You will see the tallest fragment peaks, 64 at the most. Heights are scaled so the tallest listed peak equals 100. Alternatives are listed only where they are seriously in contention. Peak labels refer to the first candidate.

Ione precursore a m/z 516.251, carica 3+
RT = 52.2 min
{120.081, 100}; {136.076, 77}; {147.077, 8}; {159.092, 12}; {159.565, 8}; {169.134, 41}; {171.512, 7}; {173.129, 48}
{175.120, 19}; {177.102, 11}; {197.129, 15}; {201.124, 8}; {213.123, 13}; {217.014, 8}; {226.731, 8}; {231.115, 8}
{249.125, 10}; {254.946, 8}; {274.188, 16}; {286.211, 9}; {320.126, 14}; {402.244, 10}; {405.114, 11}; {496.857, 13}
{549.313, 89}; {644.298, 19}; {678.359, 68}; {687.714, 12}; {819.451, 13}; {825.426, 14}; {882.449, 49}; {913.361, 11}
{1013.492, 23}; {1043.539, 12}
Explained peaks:
175.120	y1+
274.188	y2+
402.244	y3+
549.313	y4+
678.359	y5+
825.426	y6+
882.449	y7+
1013.492	y8+
320.126	b3-H2O+
147.077	a2+
169.134	int. PV-CO
197.129	int. PV
231.115	int. VM
120.081	immonium F
136.076	immonium Y
Candidate: SSYPVMGFEFQVR, almost certain, 99%
PTMs: none
Theoretical neutral mass: 1545.7286 Da
Intensity explained: 69%
Bonds covered: 8 of 12
Protein: WD repeat and FYVE domain-containing protein 1 (WDFY1, Q8IWB7)
Residues: 330-342
Species: Homo sapiens

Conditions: The sample was taken from Homo sapiens. Proteolysis was carried out with trypsin. Spectra were acquired by HCD fragmentation.